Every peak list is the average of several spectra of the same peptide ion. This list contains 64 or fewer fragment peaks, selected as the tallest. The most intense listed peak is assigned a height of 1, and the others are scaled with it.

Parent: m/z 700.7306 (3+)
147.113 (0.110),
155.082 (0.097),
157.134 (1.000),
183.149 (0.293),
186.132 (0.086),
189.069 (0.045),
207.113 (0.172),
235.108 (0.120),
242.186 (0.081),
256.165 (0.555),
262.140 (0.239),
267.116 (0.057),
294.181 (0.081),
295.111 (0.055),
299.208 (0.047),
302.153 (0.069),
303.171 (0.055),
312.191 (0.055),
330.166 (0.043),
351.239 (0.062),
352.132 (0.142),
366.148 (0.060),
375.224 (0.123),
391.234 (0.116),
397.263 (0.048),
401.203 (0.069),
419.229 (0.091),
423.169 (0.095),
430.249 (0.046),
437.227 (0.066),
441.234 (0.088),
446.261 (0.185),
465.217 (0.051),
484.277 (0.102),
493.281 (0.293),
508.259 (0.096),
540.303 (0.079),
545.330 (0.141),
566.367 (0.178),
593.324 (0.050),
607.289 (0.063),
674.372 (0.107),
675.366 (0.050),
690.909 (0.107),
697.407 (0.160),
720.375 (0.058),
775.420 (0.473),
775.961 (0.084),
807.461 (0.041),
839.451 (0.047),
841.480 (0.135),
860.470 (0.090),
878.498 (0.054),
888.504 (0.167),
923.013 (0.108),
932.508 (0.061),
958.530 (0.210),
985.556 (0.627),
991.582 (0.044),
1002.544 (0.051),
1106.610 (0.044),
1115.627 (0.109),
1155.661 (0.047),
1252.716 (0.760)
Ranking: {"ALAYMGLKPGIPLTEVAIDK": "99%"}
Modifications: none | Calculated monoisotopic mass: 2099.1700 Da | Protein: 3-isopropylmalate dehydratase large subunit (leuC, P0A6A6) | Species: Escherichia coli | Residues the ladder does not order: A1-L2
Peak assignments: {"147.113": "y1", "155.082": "internal-PG", "157.134": "a2", "189.069": "internal-MG", "207.113": "internal-AY-CO", "235.108": "internal-AY", "242.186": "internal-LK", "256.165": "b3", "262.140": "y2", "267.116": "internal-YM-CO", "294.181": "internal-PLT-H2O", "295.111": "internal-YM", "299.208": "internal-GLK", "302.153": "internal-MGL", "312.191": "internal-PLT", "330.166": "internal-TEV", "352.132": "internal-YMG", "366.148": "internal-AYM", "375.224": "y3", "391.234": "a4", "401.203": "internal-TEVA", "419.229": "b4", "423.169": "internal-AYMG", "430.249": "internal-MGLK", "441.234": "internal-PLTE", "446.261": "y4", "465.217": "internal-YMGL", "484.277": "y9-H2O++", "493.281": "y9++", "540.303": "internal-PLTEV", "545.330": "y5", "607.289": "b6", "674.372": "y6", "675.366": "y6 isotope", "690.909": "y13++", "720.375": "b7", "775.420": "y7", "775.961": "y15++", "841.480": "y16++", "888.504": "y8", "923.013": "y17++", "958.530": "y18++", "985.556": "y9", "1002.544": "b10", "1115.627": "b11", "1155.661": "y11", "1252.716": "y12"}

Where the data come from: The sample comes from Escherichia coli. MS2 fragmentation method: HCD.